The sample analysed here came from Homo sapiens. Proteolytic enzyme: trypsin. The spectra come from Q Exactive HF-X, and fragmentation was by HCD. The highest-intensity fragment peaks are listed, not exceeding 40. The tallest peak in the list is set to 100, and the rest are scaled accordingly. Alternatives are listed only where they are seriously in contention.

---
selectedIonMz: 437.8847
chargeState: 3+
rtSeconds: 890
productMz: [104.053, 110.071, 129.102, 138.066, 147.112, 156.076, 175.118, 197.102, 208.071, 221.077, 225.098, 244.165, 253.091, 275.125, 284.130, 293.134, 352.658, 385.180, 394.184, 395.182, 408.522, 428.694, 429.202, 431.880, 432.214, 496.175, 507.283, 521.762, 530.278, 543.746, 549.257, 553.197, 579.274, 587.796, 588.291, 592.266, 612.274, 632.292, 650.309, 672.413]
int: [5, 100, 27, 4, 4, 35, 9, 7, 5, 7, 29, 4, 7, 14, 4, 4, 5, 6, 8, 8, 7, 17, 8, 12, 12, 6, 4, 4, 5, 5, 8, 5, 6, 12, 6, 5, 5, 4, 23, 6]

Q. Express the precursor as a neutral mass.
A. Mass (neutral) 1310.632 Da, computed as (m/z − 1.00728) × 3.

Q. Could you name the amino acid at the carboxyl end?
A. Lysine, symbol K.

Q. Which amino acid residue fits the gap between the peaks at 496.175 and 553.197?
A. For a gap of 57.022, the match is glycine (G), with residue mass 57.021.

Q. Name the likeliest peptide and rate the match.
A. HDNEGSGSKRPK (prob. 0.99)

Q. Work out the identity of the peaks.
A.
110.07 → imm(H)
225.10 → a2
129.10 → y1-H2O
432.21 → prec-H2O³⁺ isotope
431.88 → prec-H2O³⁺
587.80 → y11²⁺
253.09 → b2
496.18 → b4
579.27 → y11-NH3²⁺
672.41 → y6
530.28 → y10²⁺
553.20 → b5
147.11 → y1
521.76 → y10-NH3²⁺
244.17 → y2

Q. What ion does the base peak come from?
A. The signal at m/z 110.071 corresponds to imm(H), namely the immonium ion of histidine.

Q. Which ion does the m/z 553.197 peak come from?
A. At m/z 553.197 the ion is b5, which denotes the first 5 residues (HDNEG), charge 1+.

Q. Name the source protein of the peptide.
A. X-ray repair cross-complementing protein 6 (XRCC6, P12956), residues 545 to 556.